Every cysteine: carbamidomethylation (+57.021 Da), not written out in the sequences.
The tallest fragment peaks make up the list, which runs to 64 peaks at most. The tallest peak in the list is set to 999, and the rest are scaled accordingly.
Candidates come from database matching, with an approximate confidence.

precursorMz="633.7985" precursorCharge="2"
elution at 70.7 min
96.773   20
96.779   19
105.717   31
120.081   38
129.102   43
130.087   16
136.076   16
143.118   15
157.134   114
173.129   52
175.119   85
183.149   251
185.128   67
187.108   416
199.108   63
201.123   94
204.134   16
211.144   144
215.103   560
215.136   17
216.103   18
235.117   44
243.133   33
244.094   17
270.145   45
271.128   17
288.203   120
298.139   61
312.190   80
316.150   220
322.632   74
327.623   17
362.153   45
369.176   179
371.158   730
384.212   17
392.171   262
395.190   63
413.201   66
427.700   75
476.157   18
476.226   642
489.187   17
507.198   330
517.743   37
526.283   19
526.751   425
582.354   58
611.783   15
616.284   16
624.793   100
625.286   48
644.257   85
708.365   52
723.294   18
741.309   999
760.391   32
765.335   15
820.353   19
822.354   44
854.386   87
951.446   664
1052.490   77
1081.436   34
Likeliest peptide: DVTPLPHN(deam)GCR (confidence 80%) / DVTPIPHN(deam)GCR (confidence 15%)
These differ only by I and L, which have the same mass.
Precursor neutral mass: 1265.582 Da
Explained peaks (top candidate):
741.309  y6
371.158  y6 2+
951.446  y8
476.226  y8 2+
215.103  b2
526.751  y9 2+
187.108  a2
507.198  y4
392.171  y3
183.149  internal PL-CO
316.150  b3
211.144  internal PL
624.793  precursor-H2O 2+
201.123  internal VT
854.386  y7
175.119  y1
644.257  y5
312.190  internal TPL
1052.490  y9
427.700  y7 2+
322.632  y5 2+
413.201  b4
199.108  internal TP
395.190  b4-H2O
298.139  b3-H2O
173.129  internal VT-CO
625.286  precursor-NH3 2+
235.117  internal PH
517.743  y9-H2O 2+
760.391  b7
526.283  b5
489.187  y4-H2O

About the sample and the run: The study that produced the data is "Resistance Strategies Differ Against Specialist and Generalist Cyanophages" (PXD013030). The sample: organism: Synechococcus; treatment: cyanophage infection. The protein sample was treated with trypsin for digestion. Note that the data were acquired on Q Exactive with HCD fragmentation.